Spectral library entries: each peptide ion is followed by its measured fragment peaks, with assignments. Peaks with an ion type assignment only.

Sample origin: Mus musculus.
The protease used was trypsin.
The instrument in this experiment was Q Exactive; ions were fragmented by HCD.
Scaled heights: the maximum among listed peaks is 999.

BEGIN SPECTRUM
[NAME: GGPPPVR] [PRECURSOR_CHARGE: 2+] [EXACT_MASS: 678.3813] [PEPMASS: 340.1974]
M/Z height annotation
158.092 66 y1-NH3
175.119 349 y1
234.650 330 y4^2
257.161 75 y2-NH3
283.176 138 y5^2
354.214 38 y3-NH3
371.240 400 y3
451.267 116 y4-NH3
468.293 999 y4
565.346 89 y5
END SPECTRUM
Confidence: highly likely

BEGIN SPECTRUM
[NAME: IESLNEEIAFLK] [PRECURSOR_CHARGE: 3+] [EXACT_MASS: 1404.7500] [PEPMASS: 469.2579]
M/Z height annotation
120.081 999 immonium F
129.102 524 y1-H2O
130.086 370 y1-NH3
147.113 598 y1
191.120 102 int(AF-CO)
215.138 406 a2
219.111 118 int(AF)
243.135 452 b2
260.196 415 y2
312.154 188 b3-H2O
330.166 141 b3
332.196 101 int(IAF)
478.303 413 y4
591.387 175 y5
END SPECTRUM
Confidence: almost certain

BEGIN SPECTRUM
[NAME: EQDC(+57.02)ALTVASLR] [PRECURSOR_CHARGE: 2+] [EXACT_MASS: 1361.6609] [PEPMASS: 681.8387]
M/Z height annotation
133.043 113 immonium C(cam)
175.119 685 y1
240.098 698 b2-H2O
355.124 331 b3-H2O
375.235 258 y3
446.266 911 y4
545.340 358 y5
646.391 999 y6
759.470 875 y7
830.515 545 y8
990.533 339 y9
1105.563 644 y10
END SPECTRUM
Confidence: almost certain

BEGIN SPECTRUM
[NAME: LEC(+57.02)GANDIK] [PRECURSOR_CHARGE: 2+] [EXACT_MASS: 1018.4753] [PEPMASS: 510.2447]
M/Z height annotation
129.066 190 int(GA)
129.102 335 y1-H2O
130.086 278 y1-NH3
133.043 295 immonium C(cam)
147.113 501 y1
215.139 999 a2
218.059 125 int(C(+57.02)G)
230.078 124 int(ND)
243.134 295 b2
260.197 468 y2
289.096 226 int(C(+57.02)GA)
301.115 94 int(AND)
343.161 83 int(NDI)
358.135 224 int(GAND)
375.224 242 y3
472.238 123 y4-NH3
489.267 362 y4
560.304 116 y5
617.326 517 y6
760.329 145 y7-NH3
777.356 536 y7
888.393 82 y8-H2O
906.398 164 y8
END SPECTRUM
Confidence: almost certain